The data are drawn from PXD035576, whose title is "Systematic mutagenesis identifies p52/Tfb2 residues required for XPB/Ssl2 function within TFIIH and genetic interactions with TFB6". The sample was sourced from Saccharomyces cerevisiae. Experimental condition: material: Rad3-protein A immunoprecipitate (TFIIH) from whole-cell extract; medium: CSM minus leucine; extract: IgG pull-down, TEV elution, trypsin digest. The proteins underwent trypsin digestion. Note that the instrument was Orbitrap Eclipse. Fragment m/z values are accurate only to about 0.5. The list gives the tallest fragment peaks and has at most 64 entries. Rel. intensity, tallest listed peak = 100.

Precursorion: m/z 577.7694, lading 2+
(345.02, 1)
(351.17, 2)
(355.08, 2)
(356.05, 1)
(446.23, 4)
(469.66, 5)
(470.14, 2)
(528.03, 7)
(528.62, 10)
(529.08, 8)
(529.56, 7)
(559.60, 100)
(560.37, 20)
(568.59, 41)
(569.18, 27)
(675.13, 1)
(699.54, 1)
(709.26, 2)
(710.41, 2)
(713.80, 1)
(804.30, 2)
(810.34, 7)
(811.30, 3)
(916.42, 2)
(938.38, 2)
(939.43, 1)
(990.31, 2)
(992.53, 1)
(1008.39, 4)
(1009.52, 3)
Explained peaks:
mz,ion
351.17,y3+
810.34,y7+
469.66,y8++
446.23,b4+
804.30,b7+
1008.39,b9+
568.59,precursor-H2O++
811.30,y7+ iso1
1009.52,b9+ iso1
Candidate: DTQTQTEGFK
Conf.: 99%
Formula: C48H75N13O20
Calculated monoisotopic mass: 1153.5251 Da
Precursor mass error: -0.8 ppm
Bond coverage: 5 of 9
Protein: Protein SMY2 (SMY2, P32909)
Residues: 438-447
Order taken from the database: D1-T2, Q5-E7, G8-F9